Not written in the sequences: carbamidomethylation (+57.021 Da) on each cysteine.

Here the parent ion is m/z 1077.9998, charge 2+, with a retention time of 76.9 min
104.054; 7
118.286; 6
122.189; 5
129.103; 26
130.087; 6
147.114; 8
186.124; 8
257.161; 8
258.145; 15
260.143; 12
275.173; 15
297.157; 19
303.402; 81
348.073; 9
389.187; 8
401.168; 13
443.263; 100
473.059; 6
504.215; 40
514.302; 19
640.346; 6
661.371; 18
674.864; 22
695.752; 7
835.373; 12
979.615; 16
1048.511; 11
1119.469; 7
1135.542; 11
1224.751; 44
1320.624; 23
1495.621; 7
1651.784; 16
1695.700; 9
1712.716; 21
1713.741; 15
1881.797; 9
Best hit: MKEDPSFGQSGSQDFAPAQK
Posterior probability: 99%
Formula: C92H139N25O33S; Calculated monoisotopic mass: 2153.9688 Da; Intensity explained: 61%; Precursor neutral mass: 2153.985 Da
Assignments:
104.054  imm. M
129.103  y1-H2O
130.087  y1-NH3
147.114  y1
257.161  y2-H2O
258.145  y2-NH3
260.143  b2
275.173  y2
297.157  int PAQ
389.187  b3
443.263  y4
504.215  b4
514.302  y5
661.371  y6
835.373  b7
1048.511  y10
1135.542  y11
1320.624  y13
1651.784  y16
1695.700  b16-NH3
1712.716  b16

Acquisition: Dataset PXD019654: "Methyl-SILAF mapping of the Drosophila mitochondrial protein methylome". Species sampled: Drosophila melanogaster. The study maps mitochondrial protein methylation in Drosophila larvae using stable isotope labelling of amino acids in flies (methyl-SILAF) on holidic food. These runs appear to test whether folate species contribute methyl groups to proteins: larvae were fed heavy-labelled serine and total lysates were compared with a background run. Digestion was done with trypsin. The experiment used HCD for fragmentation.